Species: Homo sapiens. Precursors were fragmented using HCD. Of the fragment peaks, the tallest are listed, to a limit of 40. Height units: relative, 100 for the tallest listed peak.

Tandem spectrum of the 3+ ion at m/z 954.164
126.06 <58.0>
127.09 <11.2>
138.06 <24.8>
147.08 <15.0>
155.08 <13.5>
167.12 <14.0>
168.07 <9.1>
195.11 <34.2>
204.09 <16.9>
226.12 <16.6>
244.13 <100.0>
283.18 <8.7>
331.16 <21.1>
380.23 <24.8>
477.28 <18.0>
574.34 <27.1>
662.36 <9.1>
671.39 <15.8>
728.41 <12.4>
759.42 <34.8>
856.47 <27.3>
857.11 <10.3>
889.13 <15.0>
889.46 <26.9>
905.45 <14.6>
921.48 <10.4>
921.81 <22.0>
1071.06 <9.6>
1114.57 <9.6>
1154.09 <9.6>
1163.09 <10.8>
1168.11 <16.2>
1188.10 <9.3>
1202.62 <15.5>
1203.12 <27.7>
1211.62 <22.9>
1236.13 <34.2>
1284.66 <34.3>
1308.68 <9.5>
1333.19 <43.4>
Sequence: PPPPPPGKPQGPPPQGGRPQGPPQGQSPQ with an M+1 precursor (fairly high)
Modifications: none; Elemental formula: C127H195N39O37; Calculated mass: 2858.4576 Da; Share of listed intensity explained: 58%; Bond coverage: 8 of 28; Protein's organism: Homo sapiens; Measured neutral mass: 2859.470 Da (M+1 peak); Residues the ladder does not order: P5-G11, P12-Q26
Peak labels: [(147.08, "y1"), (244.13, "y2"), (331.16, "y3"), (905.45, "y18^2"), (1236.13, "y25^2"), (1284.66, "y26^2"), (1333.19, "y27^2"), (889.13, "y27^3"), (921.48, "y28^3"), (195.11, "b2"), (1308.68, "b27^2"), (226.12, "y2-H2O"), (662.36, "b14-H2O^2"), (167.12, "a2"), (283.18, "int(PGK)"), (380.23, "int(PPGK)"), (477.28, "int(PPPGK)"), (574.34, "int(PPPPGK)"), (889.46, "y27^3+i"), (921.81, "y28^3+i")]